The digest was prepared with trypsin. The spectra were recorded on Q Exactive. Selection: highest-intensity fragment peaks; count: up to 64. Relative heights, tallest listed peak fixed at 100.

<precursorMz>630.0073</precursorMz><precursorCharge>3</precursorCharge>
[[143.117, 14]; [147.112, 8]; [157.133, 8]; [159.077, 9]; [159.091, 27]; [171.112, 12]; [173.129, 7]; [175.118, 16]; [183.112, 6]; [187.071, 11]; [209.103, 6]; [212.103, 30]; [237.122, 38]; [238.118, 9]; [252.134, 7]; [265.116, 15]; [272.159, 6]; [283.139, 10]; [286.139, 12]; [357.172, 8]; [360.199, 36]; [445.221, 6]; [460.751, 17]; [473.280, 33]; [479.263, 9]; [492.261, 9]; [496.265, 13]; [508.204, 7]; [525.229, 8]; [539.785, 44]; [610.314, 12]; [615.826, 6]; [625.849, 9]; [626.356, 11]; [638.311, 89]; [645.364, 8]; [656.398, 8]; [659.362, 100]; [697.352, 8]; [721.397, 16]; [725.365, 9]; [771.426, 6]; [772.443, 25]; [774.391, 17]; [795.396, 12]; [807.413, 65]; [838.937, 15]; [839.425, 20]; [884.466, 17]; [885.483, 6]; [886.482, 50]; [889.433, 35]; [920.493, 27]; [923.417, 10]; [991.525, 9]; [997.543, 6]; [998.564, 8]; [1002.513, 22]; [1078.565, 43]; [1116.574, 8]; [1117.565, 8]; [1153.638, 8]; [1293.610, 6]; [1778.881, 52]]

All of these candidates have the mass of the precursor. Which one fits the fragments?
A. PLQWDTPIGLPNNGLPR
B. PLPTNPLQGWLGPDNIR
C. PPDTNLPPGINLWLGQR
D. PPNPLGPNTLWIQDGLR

Option C. Number of matched b and y ions: 2 for A, 2 for B, 13 for C and 1 for D.

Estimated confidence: high, 99%
Interpreted peaks: 175.118 [y1+ +R], 360.199 [y3+ +GQ], 473.280 [y4+ +L], 659.362 [y5+ +W], 772.443 [y6+ +L], 886.482 [y7+ +N], 1153.638 [y10+ +PGI], 625.849 [y11++ +P], 525.229 [b5+], 638.311 [b6+ +L], 889.433 [b9+ +PPG], 1002.513 [b10+ +I], 1116.574 [b11+ +N], 838.937 [y15-NH3++], 508.204 [b5-NH3+], 610.314 [a6+], 143.117 [int GI-CO], 171.112 [int GI], 252.134 [int PPG], 159.091 [immonium W]